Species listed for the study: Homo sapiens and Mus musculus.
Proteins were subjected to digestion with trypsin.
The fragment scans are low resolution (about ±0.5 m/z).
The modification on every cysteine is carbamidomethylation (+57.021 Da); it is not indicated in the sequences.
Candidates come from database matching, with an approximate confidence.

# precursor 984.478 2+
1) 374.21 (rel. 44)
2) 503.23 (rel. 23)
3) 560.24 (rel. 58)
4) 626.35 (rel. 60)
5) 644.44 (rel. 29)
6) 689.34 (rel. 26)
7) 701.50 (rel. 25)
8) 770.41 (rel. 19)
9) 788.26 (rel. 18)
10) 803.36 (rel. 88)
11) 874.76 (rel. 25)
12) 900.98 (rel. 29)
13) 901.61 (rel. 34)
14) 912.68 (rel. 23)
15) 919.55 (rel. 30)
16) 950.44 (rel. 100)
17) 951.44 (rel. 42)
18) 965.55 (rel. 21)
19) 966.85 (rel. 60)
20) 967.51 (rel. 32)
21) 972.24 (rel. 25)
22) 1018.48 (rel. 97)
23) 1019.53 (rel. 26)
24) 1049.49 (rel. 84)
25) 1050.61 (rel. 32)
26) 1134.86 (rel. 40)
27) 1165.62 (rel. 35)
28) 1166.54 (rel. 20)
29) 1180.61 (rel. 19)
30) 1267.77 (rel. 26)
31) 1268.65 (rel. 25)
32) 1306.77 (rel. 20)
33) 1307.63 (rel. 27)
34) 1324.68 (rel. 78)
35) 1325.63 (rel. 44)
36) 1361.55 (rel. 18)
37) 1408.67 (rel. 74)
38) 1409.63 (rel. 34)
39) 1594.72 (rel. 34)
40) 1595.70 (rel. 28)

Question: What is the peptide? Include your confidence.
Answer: (carb)-TLVSTVGSMVFNEGEAQR - probable, 85%

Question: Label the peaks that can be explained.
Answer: 374.21: y(3) +AQR; 503.23: y(4) +E; 560.24: y(5) +G; 689.34: y(6) +E; 803.36: y(7) +N; 950.44: y(8) +F; 1049.49: y(9) +V; 1180.61: y(10) +M; 1267.77: y(11) +S; 1324.68: y(12) +G; 912.68: y(17)^2; 644.44: b(6); 701.50: b(7) +G; 788.26: b(8) +S; 919.55: b(9) +M; 1018.48: b(10) +V; 1165.62: b(11) +F; 1408.67: b(13) +NE; 1594.72: b(15) +GE; 1307.63: y(12)-NH3; 626.35: b(6)-H2O; 770.41: b(8)-H2O; 951.44: y(8) M+1; 1019.53: b(10) M+1; 1050.61: y(9) M+1; 1166.54: b(11) M+1; 1268.65: y(11) M+1; 1325.63: y(12) M+1; 1409.63: b(13) M+1; 1595.70: b(15) M+1

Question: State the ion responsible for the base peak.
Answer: Identity of m/z 950.44: y(8) - the last 8 residues (FNEGEAQR), charge 1+.

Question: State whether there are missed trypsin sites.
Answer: None.

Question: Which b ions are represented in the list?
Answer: b6, b7, b8, b9, b10, b11, b13 and b15.

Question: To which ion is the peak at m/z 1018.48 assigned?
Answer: The identity of the m/z 1018.48 peak is b(10): the first 10 residues (TLVSTVGSMV), charge 1+.